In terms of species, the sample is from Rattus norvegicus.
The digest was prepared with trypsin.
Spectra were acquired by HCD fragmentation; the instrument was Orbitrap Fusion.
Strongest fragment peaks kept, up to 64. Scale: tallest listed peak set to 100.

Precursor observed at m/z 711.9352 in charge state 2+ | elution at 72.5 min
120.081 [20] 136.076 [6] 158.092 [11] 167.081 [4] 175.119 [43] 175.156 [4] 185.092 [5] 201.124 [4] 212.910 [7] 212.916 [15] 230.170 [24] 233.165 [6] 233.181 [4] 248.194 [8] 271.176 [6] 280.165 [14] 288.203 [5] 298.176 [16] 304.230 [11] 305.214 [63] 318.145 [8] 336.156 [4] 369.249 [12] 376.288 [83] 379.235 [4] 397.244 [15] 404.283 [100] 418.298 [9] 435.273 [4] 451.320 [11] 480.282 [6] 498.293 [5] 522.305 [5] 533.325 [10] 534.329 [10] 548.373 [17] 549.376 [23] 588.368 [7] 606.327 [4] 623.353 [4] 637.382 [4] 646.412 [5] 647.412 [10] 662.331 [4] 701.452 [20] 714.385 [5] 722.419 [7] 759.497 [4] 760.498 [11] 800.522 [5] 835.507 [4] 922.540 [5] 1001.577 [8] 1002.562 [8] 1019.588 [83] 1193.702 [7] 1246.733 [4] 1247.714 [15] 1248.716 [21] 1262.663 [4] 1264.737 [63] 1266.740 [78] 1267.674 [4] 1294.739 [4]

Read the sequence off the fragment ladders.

The precursor is at m/z 711.9352, its charge is 2+, and its neutral mass is 1421.856 Da.

Reading from the C-terminal end, the y series starts at water plus a proton (19.018):
y1 175.119: +156.101 = R
y2 288.203: +113.084 = L/I
y3 435.273: +147.070 = F
y4 522.305: +87.032 = S
y5 623.353: +101.048 = T
y6 722.419: +99.066 = V
y7 835.507: +113.088 = L/I
y8 922.540: +87.033 = S
y9 1019.588: +97.048 = P
Beyond the last y ion, up to the whole peptide (MH+): 403.28 = V with the terminal +304.21

The b-ion series, read from the N-terminus, with a start of 1.007 (one proton):
b1 404.283: +403.276 = V with the terminal +304.21
b3 588.368: +184.085 = tentatively P + S, order unknown
b4 701.452: +113.084 = L/I
b5 800.522: +99.070 = V

Match: [TMTpro]-VPSLVTSFIR, calculated mass 1421.857 Da. Telling L from I takes more than these masses.

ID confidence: 0.99
Identified fragments: 120.081 [F immonium] | 158.092 [y1-NH3] | 167.081 [int. PS-H2O] | 175.119 [y1] | 185.092 [int. PS] | 201.124 [int. SL] | 271.176 [y2-NH3] | 280.165 [int. PSL-H2O] | 288.203 [y2] | 298.176 [int. PSL] | 305.214 [cleaved tag] | 318.145 [int. TSF-H2O] | 336.156 [int. TSF] | 376.288 [a1] | 397.244 [int. PSLV] | 404.283 [b1] | 435.273 [y3] | 498.293 [int. PSLVT] | 522.305 [y4] | 588.368 [b3] | 606.327 [y5-NH3] | 623.353 [y5] | 701.452 [b4] | 722.419 [y6] | 800.522 [b5] | 835.507 [y7] | 922.540 [y8] | 1001.577 [y9-H2O] | 1002.562 [y9-NH3] | 1019.588 [y9]